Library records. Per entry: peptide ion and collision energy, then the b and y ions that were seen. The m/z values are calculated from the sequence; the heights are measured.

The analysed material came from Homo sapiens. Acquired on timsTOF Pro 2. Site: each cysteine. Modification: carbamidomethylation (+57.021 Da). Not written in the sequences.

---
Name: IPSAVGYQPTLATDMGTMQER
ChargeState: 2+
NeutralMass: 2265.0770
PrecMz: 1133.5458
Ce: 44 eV
x: [304.162, 369.213, 432.220, 468.282, 525.303, 563.261, 664.308, 688.366, 721.330, 816.425, 852.370, 913.478, 967.397, 1014.525, 1068.445, 1127.609, 1139.482, 1198.647, 1252.566, 1299.694, 1353.614, 1414.721, 1450.667, 1545.762, 1578.725]
abundance: [235, 896, 55, 738, 470, 153, 142, 524, 558, 1000, 301, 55, 415, 208, 432, 333, 399, 55, 60, 164, 60, 131, 694, 60, 284]
assignment: ["y2+", "b4+", "y3+", "b5+", "b6+", "y4+", "y5+", "b7+", "y6+", "b8+", "y7+", "b9+", "y8+", "b10+", "y9+", "b11+", "y10+", "b12+", "y11+", "b13+", "y12+", "b14+", "y13+", "b15+", "y14+"]

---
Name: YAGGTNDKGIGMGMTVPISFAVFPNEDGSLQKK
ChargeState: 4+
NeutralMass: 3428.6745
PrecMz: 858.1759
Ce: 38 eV
x: [403.266, 516.350, 558.288, 583.269, 611.780, 631.822, 660.404, 775.431, 807.363, 833.925, 925.942, 938.994, 977.469, 1034.995, 1115.569, 1133.083, 1165.531, 1262.638, 1263.611, 1312.167, 1553.709]
abundance: [247, 290, 344, 1000, 333, 538, 871, 613, 720, 613, 753, 548, 355, 613, 269, 462, 129, 473, 258, 215, 108]
assignment: ["y3+", "y4+", "y10++", "b12++", "b13++", "y11++", "y6+", "y7+", "b8+", "y15++", "b19++", "y17++", "b10+", "b21++", "y10+", "y21++", "b12+", "y11+", "b25++", "y25++", "b16+"]

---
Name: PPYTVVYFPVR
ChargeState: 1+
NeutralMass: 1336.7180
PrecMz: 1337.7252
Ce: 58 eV
x: [358.176, 371.240, 518.309, 558.292, 657.361, 681.372, 820.424, 967.492, 1143.620, 1163.614]
abundance: [1000, 237, 129, 108, 495, 365, 140, 118, 312, 129]
assignment: ["b3+", "y3+", "y4+", "b5+", "b6+", "y5+", "b7+", "b8+", "y9+", "b10+"]

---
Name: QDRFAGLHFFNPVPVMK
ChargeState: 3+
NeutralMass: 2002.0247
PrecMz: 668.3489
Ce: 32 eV
x: [278.153, 377.222, 394.706, 400.194, 463.236, 474.274, 536.770, 573.343, 608.321, 610.304, 667.325, 670.396, 675.321, 715.852, 765.386, 784.439, 788.405, 802.426, 863.447, 925.464, 931.507, 1072.532, 1078.575, 1333.644, 1529.765]
abundance: [279, 63, 511, 311, 342, 1000, 311, 116, 274, 237, 384, 221, 126, 284, 237, 126, 495, 290, 353, 232, 342, 216, 237, 132, 168]
assignment: ["y2+", "y3+", "b7++", "b3+", "b8++", "y4+", "b9++", "y5+", "y10++", "b10++", "b11++", "y6+", "b6+", "b12++", "b13++", "y7+", "b7+", "y14++", "b15++", "b8+", "y8+", "b9+", "y9+", "b11+", "b13+"]

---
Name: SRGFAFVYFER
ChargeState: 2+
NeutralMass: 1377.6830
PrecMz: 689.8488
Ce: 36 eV
x: [451.230, 519.267, 614.293, 666.336, 713.362, 765.404, 860.430, 928.468, 931.467, 1078.536, 1135.557, 1204.579]
abundance: [811, 862, 862, 207, 914, 535, 931, 466, 724, 1000, 379, 448]
assignment: ["y3+", "b5+", "y4+", "b6+", "y5+", "b7+", "y6+", "b8+", "y7+", "y8+", "y9+", "b10+"]

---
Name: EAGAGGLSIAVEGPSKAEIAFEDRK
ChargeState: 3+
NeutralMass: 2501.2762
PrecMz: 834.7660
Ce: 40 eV
x: [258.108, 303.214, 329.146, 383.198, 386.167, 418.241, 443.188, 539.780, 547.283, 556.273, 603.828, 694.352, 695.870, 724.381, 748.391, 765.389, 788.902, 827.426, 838.436, 869.455, 873.955, 878.473, 930.497, 974.013, 1007.516, 1030.555, 1055.537, 1059.066, 1078.553, 1087.576, 1123.095, 1151.605, 1206.648, 1293.680, 1296.643, 1390.733, 1447.754, 1576.797]
abundance: [224, 118, 145, 246, 44, 175, 237, 228, 88, 268, 237, 430, 88, 426, 211, 197, 250, 417, 390, 96, 548, 259, 333, 943, 193, 351, 127, 246, 421, 1000, 338, 364, 118, 127, 48, 189, 224, 48]
assignment: ["b3+", "y2+", "b4+", "y6++", "b5+", "y3+", "b6+", "y9++", "y4+", "b7+", "y10++", "y5+", "y12++", "y13++", "b17++", "y6+", "y14++", "b10+", "y15++", "b19++", "y16++", "y7+", "y17++", "y18++", "y8+", "y19++", "b12+", "y20++", "y9+", "y21++", "y22++", "y23++", "y10+", "y11+", "b15+", "y12+", "y13+", "y14+"]